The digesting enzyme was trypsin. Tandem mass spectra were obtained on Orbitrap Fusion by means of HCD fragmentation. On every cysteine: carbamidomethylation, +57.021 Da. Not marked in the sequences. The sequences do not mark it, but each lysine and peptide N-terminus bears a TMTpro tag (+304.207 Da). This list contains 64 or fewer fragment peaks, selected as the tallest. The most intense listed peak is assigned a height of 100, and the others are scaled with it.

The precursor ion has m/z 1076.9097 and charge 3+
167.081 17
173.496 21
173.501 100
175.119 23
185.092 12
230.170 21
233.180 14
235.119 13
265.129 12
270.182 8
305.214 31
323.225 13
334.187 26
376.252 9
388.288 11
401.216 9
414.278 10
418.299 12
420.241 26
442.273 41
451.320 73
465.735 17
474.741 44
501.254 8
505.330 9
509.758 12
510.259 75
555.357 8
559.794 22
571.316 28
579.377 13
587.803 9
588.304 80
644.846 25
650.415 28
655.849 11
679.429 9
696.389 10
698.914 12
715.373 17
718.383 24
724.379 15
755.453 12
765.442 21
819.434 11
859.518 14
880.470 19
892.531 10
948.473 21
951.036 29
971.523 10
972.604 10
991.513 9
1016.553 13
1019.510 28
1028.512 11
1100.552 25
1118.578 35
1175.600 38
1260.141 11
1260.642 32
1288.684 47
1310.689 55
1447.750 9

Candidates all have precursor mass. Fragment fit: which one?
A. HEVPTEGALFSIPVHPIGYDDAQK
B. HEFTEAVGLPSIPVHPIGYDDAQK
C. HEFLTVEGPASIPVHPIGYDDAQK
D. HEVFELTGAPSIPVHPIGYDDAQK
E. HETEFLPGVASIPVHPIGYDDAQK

The peptide is HEFTEAVGLPSIPVHPIGYDDAQK (B).

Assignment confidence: 99%
Assigned peaks: 451.320 = y1, 579.377 = y2, 650.415 = y3, 765.442 = y4, 880.470 = y5, 1100.552 = y7, 1310.689 = y9, 655.849 = y9 2+, 1447.750 = y10, 724.379 = y10 2+, 442.273 = b1, 571.316 = b2, 718.383 = b3, 819.434 = b4, 948.473 = b5, 474.741 = b5 2+, 1019.510 = b6, 510.259 = b6 2+, 1118.578 = b7, 559.794 = b7 2+, 1175.600 = b8, 588.304 = b8 2+, 1288.684 = b9, 644.846 = b9 2+, 715.373 = y10-H2O 2+, 401.216 = b4-H2O 2+, 465.735 = b5-H2O 2+, 501.254 = b6-H2O 2+, 414.278 = a1, 991.513 = a6, 167.081 = int. PS-H2O, 185.092 = int. PS, 235.119 = int. HP, 270.182 = int. VGL, 334.187 = int. PVH, 305.214 = cleaved tag